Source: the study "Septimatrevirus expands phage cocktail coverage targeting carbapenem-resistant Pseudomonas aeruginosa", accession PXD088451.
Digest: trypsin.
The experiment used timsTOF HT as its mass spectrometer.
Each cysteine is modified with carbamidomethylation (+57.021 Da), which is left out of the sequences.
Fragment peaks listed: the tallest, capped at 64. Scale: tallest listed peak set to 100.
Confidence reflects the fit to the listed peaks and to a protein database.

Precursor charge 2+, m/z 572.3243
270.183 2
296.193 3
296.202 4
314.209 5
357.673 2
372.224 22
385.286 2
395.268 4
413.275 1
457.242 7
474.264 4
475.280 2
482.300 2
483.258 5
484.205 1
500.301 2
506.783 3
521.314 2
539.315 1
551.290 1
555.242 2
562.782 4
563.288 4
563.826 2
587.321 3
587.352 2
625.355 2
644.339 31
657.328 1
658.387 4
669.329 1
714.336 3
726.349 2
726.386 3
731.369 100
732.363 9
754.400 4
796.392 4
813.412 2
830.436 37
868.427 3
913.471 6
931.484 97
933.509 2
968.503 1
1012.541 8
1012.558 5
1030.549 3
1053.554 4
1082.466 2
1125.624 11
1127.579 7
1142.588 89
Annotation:
- 372.224: y3
- 587.321: y5
- 644.339: y6
- 731.369: y7
- 830.436: y8
- 931.484: y9
- 1030.549: y10
- 314.209: b3
- 413.275: b4
- 500.301: b5
- 483.258: y4-17
- 714.336: y7-17
- 357.673: y7-17^2
- 813.412: y8-17
- 913.471: y9-18
- 457.242: y9-18^2
- 1012.541: y10-18
- 506.783: y10-18^2
- 296.193: b3-18
- 395.268: b4-18
- 482.300: b5-18
- 539.315: b6-18
- 754.400: b8-18
Possible peptides:
1. LVTVSGSQPQK, probability 99%
Calculated mass: 1142.6295 Da | Error: +3.9 ppm | Intensity explained: 66% | Bonds covered: 7 of 10 | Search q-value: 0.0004